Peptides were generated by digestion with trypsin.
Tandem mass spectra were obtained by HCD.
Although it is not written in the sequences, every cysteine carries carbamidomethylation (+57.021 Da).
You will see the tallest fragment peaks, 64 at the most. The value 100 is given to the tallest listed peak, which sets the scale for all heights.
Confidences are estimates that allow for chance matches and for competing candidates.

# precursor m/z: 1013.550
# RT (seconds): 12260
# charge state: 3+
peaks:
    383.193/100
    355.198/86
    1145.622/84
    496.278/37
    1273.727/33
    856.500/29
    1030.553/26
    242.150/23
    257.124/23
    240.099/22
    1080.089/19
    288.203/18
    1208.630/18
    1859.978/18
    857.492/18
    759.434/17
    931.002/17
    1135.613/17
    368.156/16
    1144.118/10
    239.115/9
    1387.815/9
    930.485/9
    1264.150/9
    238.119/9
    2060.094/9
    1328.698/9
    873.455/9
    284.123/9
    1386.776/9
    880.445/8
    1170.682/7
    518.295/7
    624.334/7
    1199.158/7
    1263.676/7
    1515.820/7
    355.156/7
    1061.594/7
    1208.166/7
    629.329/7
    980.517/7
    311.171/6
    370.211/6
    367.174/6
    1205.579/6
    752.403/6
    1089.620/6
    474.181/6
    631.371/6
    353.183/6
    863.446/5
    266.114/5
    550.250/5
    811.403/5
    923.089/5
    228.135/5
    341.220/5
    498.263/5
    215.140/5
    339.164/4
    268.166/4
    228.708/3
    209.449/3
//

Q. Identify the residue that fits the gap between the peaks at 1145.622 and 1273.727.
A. The peaks are 128.105 apart, matching lysine (K) with residue mass 128.095.

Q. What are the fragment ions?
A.
288.203,y2 +LR
518.295,y4 +TE
631.371,y5 +L
759.434,y6 +Q
1145.622,y10
1273.727,y11 +K
1386.776,y12 +L
1515.820,y13 +E
873.455,y15²⁺ +TE
1859.978,y16 +N
930.485,y16²⁺
2060.094,y18 +TV
1030.553,y18²⁺
1080.089,y19²⁺ +V
1144.118,y20²⁺ +Q
1328.698,y23²⁺ +LQQ
284.123,b3 +(pyro)-QTA
383.193,b4 +V
496.278,b5 +L
624.334,b6 +Q
752.403,b7 +Q
880.445,b8 +Q
1135.613,y20-NH3²⁺
1199.158,y21-H2O²⁺
1263.676,y22-NH3²⁺
266.114,b3-H2O
355.198,a4
215.140,LT internal
228.135,QV internal
242.150,LQ internal
257.124,QQ internal
341.220,VLQ internal
370.211,LQQ internal
474.181,NTEE internal
498.263,LQQQ internal

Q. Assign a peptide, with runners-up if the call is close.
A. (pyro)-QTAVLQQQVTVNTEELKGTEVQLTELR 90%

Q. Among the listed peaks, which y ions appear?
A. y2, y4, y5, y6, y10, y11, y12, y13, y15, y16, y18, y19, y20 and y23.

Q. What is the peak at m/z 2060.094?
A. m/z 2060.094 = y18; the last 18 residues (TVNTEELKGTEVQLTELR), charge 1+.

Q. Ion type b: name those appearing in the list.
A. b3, b4, b5, b6, b7 and b8.